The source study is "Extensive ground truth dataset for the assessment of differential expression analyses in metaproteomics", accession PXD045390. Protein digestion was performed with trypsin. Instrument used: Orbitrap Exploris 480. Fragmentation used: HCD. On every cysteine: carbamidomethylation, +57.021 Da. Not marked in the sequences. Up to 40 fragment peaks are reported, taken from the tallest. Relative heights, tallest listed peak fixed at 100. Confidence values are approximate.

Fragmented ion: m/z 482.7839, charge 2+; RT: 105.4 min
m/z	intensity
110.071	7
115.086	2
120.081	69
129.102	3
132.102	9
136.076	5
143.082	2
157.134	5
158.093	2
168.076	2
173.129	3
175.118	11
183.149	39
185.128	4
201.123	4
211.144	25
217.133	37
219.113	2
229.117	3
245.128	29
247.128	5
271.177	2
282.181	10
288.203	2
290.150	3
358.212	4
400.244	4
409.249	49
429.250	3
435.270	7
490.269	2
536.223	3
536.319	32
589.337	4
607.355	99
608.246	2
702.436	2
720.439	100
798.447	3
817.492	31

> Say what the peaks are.
175.118 y1 +R | 288.203 y2 +L | 435.270 y3 +F | 536.319 y4 +T | 607.355 y5 +A | 720.439 y6 +L | 817.492 y7 +P | 409.249 y7^2 | 245.128 b2 +FP | 358.212 b3 +L | 429.250 b4 +A | 158.093 y1-17 | 271.177 y2-17 | 400.244 y7-18^2 | 217.133 a2 | 157.134 internal-LA-28 | 183.149 internal-PL-28 | 185.128 internal-LA | 211.144 internal-PL | 282.181 internal-PLA | 120.081 imm. F

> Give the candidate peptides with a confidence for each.
- FPLATFLR | confident, 99%

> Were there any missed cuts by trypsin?
No missed cleavages.

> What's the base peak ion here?
m/z: 720.439 | Ion: y6 | Description: the last 6 residues (LATFLR), charge 1+

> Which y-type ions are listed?
y1, y2, y3, y4, y5, y6 and y7.